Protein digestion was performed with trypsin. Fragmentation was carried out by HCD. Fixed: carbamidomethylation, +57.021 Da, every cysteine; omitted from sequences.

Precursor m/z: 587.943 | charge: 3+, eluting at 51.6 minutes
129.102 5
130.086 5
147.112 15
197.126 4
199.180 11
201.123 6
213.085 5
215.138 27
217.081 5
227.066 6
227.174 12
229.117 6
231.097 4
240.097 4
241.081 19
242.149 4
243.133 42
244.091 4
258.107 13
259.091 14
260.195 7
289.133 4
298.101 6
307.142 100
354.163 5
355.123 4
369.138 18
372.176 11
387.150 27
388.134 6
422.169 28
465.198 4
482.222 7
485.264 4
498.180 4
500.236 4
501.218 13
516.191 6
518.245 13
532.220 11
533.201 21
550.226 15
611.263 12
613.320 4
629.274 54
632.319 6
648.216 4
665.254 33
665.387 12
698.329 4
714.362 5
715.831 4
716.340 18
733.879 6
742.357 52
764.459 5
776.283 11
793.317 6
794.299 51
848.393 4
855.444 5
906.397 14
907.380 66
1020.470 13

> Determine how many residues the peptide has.
14 residues long.

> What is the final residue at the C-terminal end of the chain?
That is lysine (K).

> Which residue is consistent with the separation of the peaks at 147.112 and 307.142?
Delta = 160.030; match: cysteine (C) with carbamidomethylation (residue mass 160.031).

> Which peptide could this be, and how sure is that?
LEEEQIILEDQN[+0.9840]CK
Confidence: 99%

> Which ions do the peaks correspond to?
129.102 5 y_1-H2O
130.086 5 y_1-NH3
147.112 15 y_1
197.126 4 unknown
199.180 11 int(II-CO)
201.123 6 unknown
213.085 5 unknown
215.138 27 a_2
217.081 5 unknown
227.066 6 unknown
227.174 12 int(II)
229.117 6 unknown
231.097 4 int(EE-CO)
240.097 4 int(EQ-H2O)
241.081 19 int(EE-H2O)
242.149 4 int(QI)
243.133 42 b_2
244.091 4 int(DQ)
258.107 13 int(EQ)
259.091 14 int(EE)
260.195 7 unknown
289.133 4 y_2-H2O
298.101 6 unknown
307.142 100 y_2
354.163 5 b_3-H2O
355.123 4 unknown
369.138 18 int(EEQ-H2O)
372.176 11 b_3
387.150 27 int(EEQ)
388.134 6 int(EEE)
422.169 28 y_3
465.198 4 unknown
482.222 7 unknown
485.264 4 unknown
498.180 4 unknown
500.236 4 int(EEQI)
501.218 13 b_4
516.191 6 int(EEEQ)
518.245 13 unknown
532.220 11 y_4-H2O
533.201 21 y_4-NH3
550.226 15 y_4
611.263 12 b_5-H2O
613.320 4 unknown
629.274 54 b_5
632.319 6 unknown
648.216 4 unknown
665.254 33 y_5
665.387 12 unknown
698.329 4 unknown
714.362 5 a_6
715.831 4 unknown
716.340 18 unknown
733.879 6 unknown
742.357 52 b_6
764.459 5 unknown
776.283 11 y_6-H2O
793.317 6 unknown
794.299 51 y_6
848.393 4 unknown
855.444 5 b_7
906.397 14 unknown
907.380 66 y_7
1020.470 13 y_8

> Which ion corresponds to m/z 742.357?
m/z 742.357 is labelled b_6, which refers to the first 6 residues (LEEEQI), charge 1+.

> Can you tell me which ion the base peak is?
m/z 307.142 = y_2; the last 2 residues (CK), charge 1+.

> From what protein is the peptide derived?
Myosin-9 (MYH9, P35579), residues 976 to 989.